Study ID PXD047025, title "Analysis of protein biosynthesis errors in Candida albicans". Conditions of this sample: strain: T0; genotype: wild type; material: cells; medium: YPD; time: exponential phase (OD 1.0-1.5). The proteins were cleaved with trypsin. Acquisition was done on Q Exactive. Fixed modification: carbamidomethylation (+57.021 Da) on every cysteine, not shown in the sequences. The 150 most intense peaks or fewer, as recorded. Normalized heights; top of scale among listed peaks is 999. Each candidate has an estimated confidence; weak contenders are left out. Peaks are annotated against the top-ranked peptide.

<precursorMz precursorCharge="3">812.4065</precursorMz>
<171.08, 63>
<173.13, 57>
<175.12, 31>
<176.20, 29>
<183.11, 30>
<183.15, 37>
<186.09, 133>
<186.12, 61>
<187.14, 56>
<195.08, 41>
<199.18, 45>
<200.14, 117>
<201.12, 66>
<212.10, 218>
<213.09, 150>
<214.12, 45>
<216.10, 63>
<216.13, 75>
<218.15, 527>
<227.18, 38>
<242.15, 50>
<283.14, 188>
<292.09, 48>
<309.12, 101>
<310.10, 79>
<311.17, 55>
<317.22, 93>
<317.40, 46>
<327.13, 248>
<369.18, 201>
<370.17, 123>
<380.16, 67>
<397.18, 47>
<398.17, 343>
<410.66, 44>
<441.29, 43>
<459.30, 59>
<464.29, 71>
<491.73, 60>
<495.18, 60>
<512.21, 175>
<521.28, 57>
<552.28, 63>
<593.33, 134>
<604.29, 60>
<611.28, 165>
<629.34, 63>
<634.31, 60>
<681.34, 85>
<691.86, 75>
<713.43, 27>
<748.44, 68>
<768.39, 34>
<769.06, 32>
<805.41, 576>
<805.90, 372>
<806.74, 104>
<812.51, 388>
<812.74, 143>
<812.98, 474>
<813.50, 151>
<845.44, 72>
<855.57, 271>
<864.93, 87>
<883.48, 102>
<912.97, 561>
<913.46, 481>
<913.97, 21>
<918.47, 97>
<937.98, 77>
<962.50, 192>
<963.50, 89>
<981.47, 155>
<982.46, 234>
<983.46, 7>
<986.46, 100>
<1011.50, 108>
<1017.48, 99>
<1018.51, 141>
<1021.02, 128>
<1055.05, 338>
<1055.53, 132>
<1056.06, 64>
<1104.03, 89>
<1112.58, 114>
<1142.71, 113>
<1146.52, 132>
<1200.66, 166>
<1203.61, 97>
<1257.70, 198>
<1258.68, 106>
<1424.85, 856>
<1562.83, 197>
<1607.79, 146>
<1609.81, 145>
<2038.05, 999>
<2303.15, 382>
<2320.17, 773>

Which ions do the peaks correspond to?
int. NA	186.09
int. NV-CO	186.12
b2-H2O	195.08
y2-H2O	200.14
y2-NH3	201.12
int. PN	212.10
b2	213.09
int. NV	214.12
int. SK	216.13
y2	218.15
int. PNA	283.14
b3-H2O	309.12
b3-NH3	310.10
y3	317.22
b3	327.13
a4	370.17
b4-H2O	380.16
int. PNAN	397.18
b4	398.17
y4	464.29
b5-NH3	495.18
b5	512.21
y5	593.33
b6	611.28
y13^2	805.41
y15^2	912.97
y16^2	962.50
y8	981.47
b17^2	986.46
y18^2	1055.05
y13	1609.81
y17	2038.05
y20-NH3	2303.15
y20	2320.17

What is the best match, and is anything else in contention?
{"DPNANVSKPIRFDWSDEFVAK": "confident, 99%"}

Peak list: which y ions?
y2, y3, y4, y5, y8, y13, y15, y16, y17, y18 and y20.

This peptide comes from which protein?
Spermidine synthase (SPE3, Q59Z50), residues 249 to 269.

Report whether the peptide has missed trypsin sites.
1; cleavage was missed after R11.